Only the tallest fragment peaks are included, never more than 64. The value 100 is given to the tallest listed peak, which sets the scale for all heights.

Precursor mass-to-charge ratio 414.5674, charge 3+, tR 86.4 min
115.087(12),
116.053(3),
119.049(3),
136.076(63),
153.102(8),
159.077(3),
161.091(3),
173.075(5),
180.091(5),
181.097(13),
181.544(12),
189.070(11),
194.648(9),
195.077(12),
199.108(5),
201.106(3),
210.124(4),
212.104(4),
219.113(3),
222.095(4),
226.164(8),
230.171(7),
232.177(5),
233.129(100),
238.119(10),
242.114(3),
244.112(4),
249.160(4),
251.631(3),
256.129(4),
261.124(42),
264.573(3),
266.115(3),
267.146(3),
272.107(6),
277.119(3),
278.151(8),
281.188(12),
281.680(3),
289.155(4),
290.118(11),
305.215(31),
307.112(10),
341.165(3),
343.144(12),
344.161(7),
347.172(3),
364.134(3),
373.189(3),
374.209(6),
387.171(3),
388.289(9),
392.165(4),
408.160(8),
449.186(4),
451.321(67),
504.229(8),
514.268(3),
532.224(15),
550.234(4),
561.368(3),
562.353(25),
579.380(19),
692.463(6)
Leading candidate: MGTPYLQK(+304.21) - firm
Modified residues: a TMTpro tag on K8
Monoisotopic mass: 1240.6810 Da
Mass error: -0.5 ppm
Cleavages seen: 6 of 7
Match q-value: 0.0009
Protein match: Dynamin-1 (Dnm1, P39053)
Protein positions: 272-279
Matched peaks: 451.321 y1+, 136.076 imm. Y, 305.215 whole tag, 562.353 y2-NH3+, 579.380 y2+, 532.224 b5-H2O+, 189.070 b2+, 290.118 b3+, 238.119 GTP-H2O internal, 226.164 y1++, 692.463 y3+, 374.209 PYL internal, 272.107 b3-H2O+, 550.234 b5+, 256.129 GTP internal, 387.171 b4+, 281.680 y2-NH3++, 561.368 y2-H2O+

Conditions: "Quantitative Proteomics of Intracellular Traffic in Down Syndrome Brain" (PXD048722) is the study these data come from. Biological source: Mus musculus. Recorded for this sample: strain: Ts65Dn x B6C3F1 offspring; material: cerebral cortex synaptic fraction; extract: Triton-insoluble synaptic fraction. Cleavage enzyme: trypsin. MS/MS acquired on Orbitrap Fusion.